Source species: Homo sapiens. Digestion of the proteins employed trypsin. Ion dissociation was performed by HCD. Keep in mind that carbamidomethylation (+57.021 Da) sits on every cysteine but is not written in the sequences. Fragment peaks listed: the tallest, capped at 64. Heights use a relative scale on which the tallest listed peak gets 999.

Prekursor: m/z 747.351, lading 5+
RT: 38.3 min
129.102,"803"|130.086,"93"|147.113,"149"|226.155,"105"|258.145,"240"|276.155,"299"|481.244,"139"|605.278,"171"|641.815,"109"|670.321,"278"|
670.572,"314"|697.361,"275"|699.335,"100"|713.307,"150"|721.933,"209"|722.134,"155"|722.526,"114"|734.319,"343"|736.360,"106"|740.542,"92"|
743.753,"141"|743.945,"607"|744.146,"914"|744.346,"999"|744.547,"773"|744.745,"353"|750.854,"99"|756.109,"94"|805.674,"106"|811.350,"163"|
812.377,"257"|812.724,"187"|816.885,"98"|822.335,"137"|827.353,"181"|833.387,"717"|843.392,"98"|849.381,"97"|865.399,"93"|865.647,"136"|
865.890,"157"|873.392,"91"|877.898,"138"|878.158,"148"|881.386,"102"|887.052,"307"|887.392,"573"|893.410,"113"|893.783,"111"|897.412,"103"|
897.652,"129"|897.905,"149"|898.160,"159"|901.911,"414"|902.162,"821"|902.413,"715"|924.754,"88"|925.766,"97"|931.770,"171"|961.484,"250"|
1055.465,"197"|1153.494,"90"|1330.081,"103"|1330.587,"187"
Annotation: {"129.102": "y_1-H2O", "130.086": "y_1-NH3", "147.113": "y_1", "226.155": "b_2", "258.145": "y_2-H2O", "276.155": "y_2", "481.244": "y_8 2+", "605.278": "y_5", "697.361": "y_18 3+", "713.307": "b_6", "734.319": "y_6", "743.753": "precursor-H2O 5+", "743.945": "precursor-NH3 5+", "744.146": "precursor-NH3 5+ 13C", "744.346": "precursor-NH3 5+ 13C2", "744.547": "precursor-NH3 5+ 13C3", "811.350": "b_21 3+", "812.377": "y_21 3+", "822.335": "b_14 2+", "827.353": "b_7", "833.387": "y_7", "887.052": "b_23 3+", "887.392": "b_23 3+ 13C", "924.754": "b_24 3+", "931.770": "y_24 3+", "961.484": "y_8", "1055.465": "b_9", "1330.081": "b_23 2+", "1330.587": "b_23 2+ 13C"}
Ranking:
- KPEDNENLDDKDDDTTRVDESLNIKVEAEEEK, 90%
Modifications: none
Formula: C152H246N42O67
Explained intensity: 60%
Bond coverage: 15 of 31
Protein's organism: Homo sapiens